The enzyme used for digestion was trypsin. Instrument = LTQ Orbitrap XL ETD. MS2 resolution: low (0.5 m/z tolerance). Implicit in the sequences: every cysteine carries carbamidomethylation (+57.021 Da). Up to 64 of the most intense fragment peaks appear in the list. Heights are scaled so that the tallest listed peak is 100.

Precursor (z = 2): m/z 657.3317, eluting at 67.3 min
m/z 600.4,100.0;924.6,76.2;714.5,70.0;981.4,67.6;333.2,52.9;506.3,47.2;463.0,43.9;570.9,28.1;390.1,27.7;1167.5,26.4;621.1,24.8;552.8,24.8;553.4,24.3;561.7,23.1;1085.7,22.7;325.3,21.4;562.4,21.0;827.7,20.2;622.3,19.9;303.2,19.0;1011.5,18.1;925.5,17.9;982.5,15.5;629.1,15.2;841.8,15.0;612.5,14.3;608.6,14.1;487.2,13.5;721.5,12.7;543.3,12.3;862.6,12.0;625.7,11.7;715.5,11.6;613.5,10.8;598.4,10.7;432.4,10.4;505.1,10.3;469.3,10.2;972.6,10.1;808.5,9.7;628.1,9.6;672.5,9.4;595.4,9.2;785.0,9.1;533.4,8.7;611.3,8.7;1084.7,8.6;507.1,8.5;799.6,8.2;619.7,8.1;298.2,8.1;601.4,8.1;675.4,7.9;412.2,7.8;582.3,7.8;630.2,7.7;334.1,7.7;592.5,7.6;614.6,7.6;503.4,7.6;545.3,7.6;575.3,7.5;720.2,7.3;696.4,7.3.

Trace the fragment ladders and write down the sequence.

For precursor m/z 657.3317 and charge 2+: neutral mass 1312.649 Da.

y ladder from the C-terminus, baseline water + proton = 19.018:
y2 333.2: +314.2 = tentatively K/Q + W, order unknown
y3 432.4: +99.2 = V
y4 503.4: +71.0 = A
y5 600.4: +97.0 = P
y6 714.5: +114.1 = N
y8 924.6: +210.1 = tentatively L/I + P, order unknown
y9 1011.5: +86.9 = S
The gap from the last y ion to the whole peptide (MH+) is 302.2, which corresponds to a gap, not read here

b fragments, read from the N-terminus, starting with one proton (1.007):
b 303.2: +302.2 = a gap, not read here
b 390.1: +86.9 = S
b 487.2: +97.1 = P
b 981.4: +494.2 = a gap, not read here
b 1167.5: +186.1 = W
Step from the last b ion to MH+ less water: 128.1 = K/Q

The complement of y 714.5 lies 113.0 from b 487.2: L/I

Combined: (302.2 Da)SPLNPAVW(K/Q). These steps give only the mass of each gap. Any L could be I.

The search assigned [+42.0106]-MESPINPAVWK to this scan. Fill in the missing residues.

Gap 302.2 -> [+42.0106]-ME (302.094)
Total: 1312.649 Da calculated, 1312.649 Da from the precursor.

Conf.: confident
Labelled peaks: 600.4 (y5+), 924.6 (y8+), 714.5 (y6+), 981.4 (b9+), 333.2 (y2+), 506.3 (y9++), 463.0 (y8++), 570.9 (y10++), 390.1 (b3+), 1167.5 (b10+), 303.2 (b2+), 1011.5 (y9+), 925.5 (y8+ isotope), 982.5 (b9+ isotope), 487.2 (b4+), 715.5 (y6+ isotope), 432.4 (y3+), 469.3 (b4-H2O+), 601.4 (y5+ isotope), 582.3 (b5-H2O+), 503.4 (y4+)